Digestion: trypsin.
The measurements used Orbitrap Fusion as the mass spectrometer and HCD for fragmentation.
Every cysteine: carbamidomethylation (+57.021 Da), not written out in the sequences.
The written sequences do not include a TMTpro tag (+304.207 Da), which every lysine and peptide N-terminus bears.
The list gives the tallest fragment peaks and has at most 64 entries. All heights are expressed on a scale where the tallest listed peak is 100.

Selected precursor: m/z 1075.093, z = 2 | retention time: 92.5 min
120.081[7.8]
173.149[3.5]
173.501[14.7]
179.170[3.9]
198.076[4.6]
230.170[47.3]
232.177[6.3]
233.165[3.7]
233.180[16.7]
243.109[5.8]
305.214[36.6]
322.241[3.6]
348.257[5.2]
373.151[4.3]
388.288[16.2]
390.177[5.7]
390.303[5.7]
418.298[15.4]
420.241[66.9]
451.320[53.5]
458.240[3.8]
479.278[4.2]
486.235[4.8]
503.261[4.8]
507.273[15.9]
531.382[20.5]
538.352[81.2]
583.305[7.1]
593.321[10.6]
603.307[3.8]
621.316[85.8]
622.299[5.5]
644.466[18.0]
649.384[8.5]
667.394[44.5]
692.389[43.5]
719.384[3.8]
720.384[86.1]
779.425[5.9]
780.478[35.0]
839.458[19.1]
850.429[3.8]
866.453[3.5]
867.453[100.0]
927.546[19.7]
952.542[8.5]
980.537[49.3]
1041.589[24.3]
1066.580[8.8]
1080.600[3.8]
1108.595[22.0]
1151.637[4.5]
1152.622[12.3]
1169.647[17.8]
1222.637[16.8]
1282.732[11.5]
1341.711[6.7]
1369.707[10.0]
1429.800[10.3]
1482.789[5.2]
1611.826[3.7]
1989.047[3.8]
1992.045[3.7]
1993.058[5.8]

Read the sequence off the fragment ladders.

Precursor (2+) at m/z 1075.093: neutral mass 2148.171 Da.

y series, read from the C-terminus, starting from water plus a proton (19.018):
y1 451.320: +432.302 = K(+304.21)
y2 538.352: +87.032 = S
y3 667.394: +129.042 = E
y4 780.478: +113.084 = L/I
y5 927.546: +147.068 = F
y6 1041.589: +114.043 = N
y7 1169.647: +128.058 = Q
y8 1282.732: +113.085 = L/I
y9 1429.800: +147.068 = F
Final y -> MH+: 719.38 = a gap, not read here

b series read N-terminus first; origin at a proton (1.007):
b1 420.241: +419.234 = D with the terminal +304.21
b2 507.273: +87.032 = S
b3 621.316: +114.043 = N
b4 720.384: +99.068 = V
b5 867.453: +147.069 = F
b6 980.537: +113.084 = L/I
b7 1108.595: +128.058 = Q
b8 1222.637: +114.042 = N
b9 1369.707: +147.070 = F
b10 1482.789: +113.082 = L/I
b11 1611.826: +129.037 = E
Last b ion to whole peptide (MH+, less water): 519.34 = a gap, perhaps K(+304.21) + S

The peptide in the match is DSNVFIQNFLESK, at 2148.171 Da by calculation. Note that the steps do not separate L from I.

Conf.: high, 99%
Assignments: y1 (451.320), y2 (538.352), y3 (667.394), y4 (780.478), y5 (927.546), y6 (1041.589), y7 (1169.647), y8 (1282.732), y9 (1429.800), b1 (420.241), b2 (507.273), b3 (621.316), b4 (720.384), b5 (867.453), b6 (980.537), b7 (1108.595), b8 (1222.637), b9 (1369.707), b10 (1482.789), b11 (1611.826), y3-H2O (649.384), y7-H2O (1151.637), y7-NH3 (1152.622), b3-H2O (603.307), b5-NH3 (850.429), a2 (479.278), a3 (593.321), a4 (692.389), a5 (839.458), a6 (952.542), a7 (1080.600), a9 (1341.711), precursor-NH3 2+ (1066.580), internal QN (243.109), internal QNF (390.177), internal FIQN (503.261), imm. F (120.081), intact tag (305.214)